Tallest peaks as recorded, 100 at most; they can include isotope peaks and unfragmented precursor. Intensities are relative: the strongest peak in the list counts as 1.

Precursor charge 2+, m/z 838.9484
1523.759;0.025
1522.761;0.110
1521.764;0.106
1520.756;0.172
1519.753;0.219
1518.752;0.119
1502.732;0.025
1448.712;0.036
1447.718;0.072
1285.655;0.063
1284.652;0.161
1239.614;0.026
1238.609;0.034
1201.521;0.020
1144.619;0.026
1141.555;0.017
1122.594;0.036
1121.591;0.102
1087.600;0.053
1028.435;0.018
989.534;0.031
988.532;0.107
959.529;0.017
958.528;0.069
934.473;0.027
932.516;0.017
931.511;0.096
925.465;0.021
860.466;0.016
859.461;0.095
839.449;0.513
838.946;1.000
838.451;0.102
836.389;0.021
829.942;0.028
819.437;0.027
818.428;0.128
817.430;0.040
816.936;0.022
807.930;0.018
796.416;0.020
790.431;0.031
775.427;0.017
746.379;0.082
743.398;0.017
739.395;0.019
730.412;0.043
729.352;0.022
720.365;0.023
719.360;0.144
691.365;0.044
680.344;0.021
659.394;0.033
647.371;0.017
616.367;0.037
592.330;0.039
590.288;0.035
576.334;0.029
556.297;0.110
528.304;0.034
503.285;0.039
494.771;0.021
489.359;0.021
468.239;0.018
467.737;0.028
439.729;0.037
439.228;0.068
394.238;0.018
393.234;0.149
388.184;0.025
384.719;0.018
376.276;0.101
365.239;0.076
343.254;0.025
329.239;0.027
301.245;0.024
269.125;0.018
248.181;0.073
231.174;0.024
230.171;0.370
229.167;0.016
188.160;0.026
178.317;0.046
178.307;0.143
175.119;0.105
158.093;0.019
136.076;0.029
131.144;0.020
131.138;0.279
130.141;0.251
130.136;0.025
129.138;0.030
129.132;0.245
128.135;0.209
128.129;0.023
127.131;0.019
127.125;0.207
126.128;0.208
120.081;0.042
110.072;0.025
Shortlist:
#1 [+229.1629]-YYYVLGVGQTER - 0.99
Modifications: a TMT 6/10/11-plex tag on the N-terminus
Formula: C75[13C]4H118N17[15N]O22
Theoretical neutral mass: 1675.8773 Da
Precursor mass error: +3.0 ppm
Intensity explained: 70%
Bond coverage: 9 of 11
Measured neutral mass: 1675.882 Da
Residues the ladder does not order: Q9-E11
Annotation:
- y1, 175.119
- y5, 590.288
- y7, 746.379
- y8, 859.461
- y9, 958.528
- y10, 1121.591
- y11, 1284.652
- b1, 393.234
- b2, 556.297
- b3, 719.360
- b4, 818.428
- b5, 931.511
- b6, 988.532
- b7, 1087.600
- b8, 1144.619
- y1-NH3, 158.093
- y3-NH3, 388.184
- y7-NH3, 729.352
- a1, 365.239
- a2, 528.304
- a3, 691.365
- a4, 790.431
- precursor-H2O²⁺, 829.942
- precursor²⁺, 838.946
- imm(Y), 136.076
- intact tag, 230.171
- reporter ion, 126.128
- reporter ion, 127.125
- reporter ion, 127.131
- reporter ion, 128.129
- reporter ion, 128.135
- reporter ion, 129.132
- reporter ion, 129.138
- reporter ion, 130.136
- reporter ion, 130.141
- reporter ion, 131.138
- reporter ion, 131.144
- intact tag iso1, 231.174
- b1 iso1, 394.238
- b3 iso1, 720.365
- b4 iso1, 819.437
- precursor²⁺ iso1, 839.449
- y8 iso1, 860.466
- b5 iso1, 932.516
- y9 iso1, 959.529
- b6 iso1, 989.534
- y10 iso1, 1122.594
- y11 iso1, 1285.655

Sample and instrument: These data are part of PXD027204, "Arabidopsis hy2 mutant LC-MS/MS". Derived from Arabidopsis thaliana. Sample conditions: strain: Col-4; material: seedlings; genotype: wild type; medium: half-strength Murashige and Skoog, 1% sucrose, agar; fraction: 5. The proteins were cleaved with trypsin. MS2 spectra: HCD, acquired on Orbitrap Fusion Lumos.